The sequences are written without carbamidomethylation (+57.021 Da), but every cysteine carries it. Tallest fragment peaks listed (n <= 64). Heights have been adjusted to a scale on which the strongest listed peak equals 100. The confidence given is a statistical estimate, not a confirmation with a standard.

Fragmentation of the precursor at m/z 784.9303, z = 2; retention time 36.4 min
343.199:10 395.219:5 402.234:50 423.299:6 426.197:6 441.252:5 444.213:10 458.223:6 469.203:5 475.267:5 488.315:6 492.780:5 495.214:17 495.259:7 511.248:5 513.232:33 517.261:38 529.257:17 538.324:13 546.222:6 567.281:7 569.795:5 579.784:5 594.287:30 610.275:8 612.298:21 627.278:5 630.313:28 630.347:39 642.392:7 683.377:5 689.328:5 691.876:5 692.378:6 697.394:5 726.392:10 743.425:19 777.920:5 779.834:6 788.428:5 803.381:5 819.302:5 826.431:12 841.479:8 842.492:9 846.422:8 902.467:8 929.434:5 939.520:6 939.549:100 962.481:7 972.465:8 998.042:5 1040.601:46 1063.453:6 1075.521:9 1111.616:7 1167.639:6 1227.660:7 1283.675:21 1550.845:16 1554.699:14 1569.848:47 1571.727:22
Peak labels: 402.234 = y4, 517.261 = y5, 630.347 = y6, 743.425 = y7, 842.492 = y8, 939.549 = y9, 1040.601 = y10, 1111.616 = y11, 1283.675 = y13, 691.876 = y14++, 343.199 = b4, 458.223 = b5, 529.257 = b6, 630.313 = b7, 826.431 = b9, 939.520 = b10, 1167.639 = b12, 726.392 = y7-NH3, 683.377 = y14-NH3++, 511.248 = b6-H2O, 612.298 = b7-H2O, 538.324 = int PVIID, 692.378 = y14++ iso1
Call: VSVGDATPVIIDPASK, near certain, 99%
Mods: none | Formula: C69H117N17O24 | Mass error: +0.2 ppm | Bond coverage: 11 of 15 | Protein's organism: Caulobacter vibrioides | Order taken from the database: V1-S2, P13-K16

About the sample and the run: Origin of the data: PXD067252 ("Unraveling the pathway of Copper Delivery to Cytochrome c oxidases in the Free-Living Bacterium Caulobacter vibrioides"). The sample under study is from Caulobacter vibrioides NA1000. Recorded for this sample: strain: NA1000; material: whole cells. The digestion used trypsin. Instrument = timsTOF Pro.